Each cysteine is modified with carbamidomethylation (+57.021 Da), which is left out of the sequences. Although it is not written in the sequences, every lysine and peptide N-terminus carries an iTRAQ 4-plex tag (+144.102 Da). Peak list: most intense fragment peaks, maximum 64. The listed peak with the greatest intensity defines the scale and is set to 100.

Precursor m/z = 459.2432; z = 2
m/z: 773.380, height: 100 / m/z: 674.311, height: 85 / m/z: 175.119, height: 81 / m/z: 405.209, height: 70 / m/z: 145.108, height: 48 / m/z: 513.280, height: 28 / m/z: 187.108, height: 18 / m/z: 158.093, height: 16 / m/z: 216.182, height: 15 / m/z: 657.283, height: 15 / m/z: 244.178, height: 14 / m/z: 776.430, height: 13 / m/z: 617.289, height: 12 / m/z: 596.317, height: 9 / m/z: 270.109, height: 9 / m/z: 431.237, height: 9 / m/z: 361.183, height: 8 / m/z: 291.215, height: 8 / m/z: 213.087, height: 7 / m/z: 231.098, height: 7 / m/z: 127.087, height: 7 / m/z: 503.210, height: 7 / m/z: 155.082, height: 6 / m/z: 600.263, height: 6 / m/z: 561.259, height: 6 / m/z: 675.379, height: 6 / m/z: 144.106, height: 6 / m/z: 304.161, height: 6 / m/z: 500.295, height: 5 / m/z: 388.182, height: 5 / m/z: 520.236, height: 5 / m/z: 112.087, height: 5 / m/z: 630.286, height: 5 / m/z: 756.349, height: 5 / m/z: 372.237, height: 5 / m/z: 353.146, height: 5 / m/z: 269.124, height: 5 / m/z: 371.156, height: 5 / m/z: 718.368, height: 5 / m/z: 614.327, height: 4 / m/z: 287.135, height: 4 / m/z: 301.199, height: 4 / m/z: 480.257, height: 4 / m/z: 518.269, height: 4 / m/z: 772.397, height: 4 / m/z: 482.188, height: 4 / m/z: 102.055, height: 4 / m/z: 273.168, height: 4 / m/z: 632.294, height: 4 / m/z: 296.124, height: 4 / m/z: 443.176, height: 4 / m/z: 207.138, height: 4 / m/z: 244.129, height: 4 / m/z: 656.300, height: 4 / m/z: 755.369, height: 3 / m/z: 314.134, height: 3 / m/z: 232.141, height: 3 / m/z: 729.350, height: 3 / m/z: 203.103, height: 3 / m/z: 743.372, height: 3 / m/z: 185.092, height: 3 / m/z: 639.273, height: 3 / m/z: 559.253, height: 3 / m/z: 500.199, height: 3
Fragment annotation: immonium E (102.055), immonium R-NH3 (112.087), int GP-CO (127.087), cleaved tag (145.108), int GP (155.082), y1-NH3 (158.093), y1 (175.119), int PD-CO (185.092), int TE-CO (203.103), int PD (213.087), a1 (216.182), int TE (231.098), b1 (244.178), int GPD (270.109), y2-NH3 (287.135), int PDT-H2O (296.124), b2 (301.199), y2 (304.161), int PDT (314.134), int GPDT (371.156), y3-NH3 (388.182), y3 (405.209), int PDTE (443.176), y4-NH3 (503.210), b4 (513.280), y4 (520.236), b5-H2O (596.317), y5-NH3 (600.263), b5 (614.327), y5 (617.289), y6-H2O (656.300), y6-NH3 (657.283), y6 (674.311), b6 (743.372)
Call: VGPDTER
Certainty: secure, 99%
Also possible: none found
Elemental formula: C35[13C]3H64N11[15N]O14; Monoisotopic mass: 916.4736 Da; Matched intensity: 66%; Cleavages seen: 6 of 6; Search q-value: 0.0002; Protein: Ubiquitin-like modifier-activating enzyme 1 (Uba1, Q02053); Taxon: Mus musculus; Stretches of unproven order: none

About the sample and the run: This one is from Mus musculus. Recorded for this sample: material: sperm; itraq mix: Cmtm4 knockout and wild type. Digestion enzyme: trypsin. Which instrument? Q Exactive.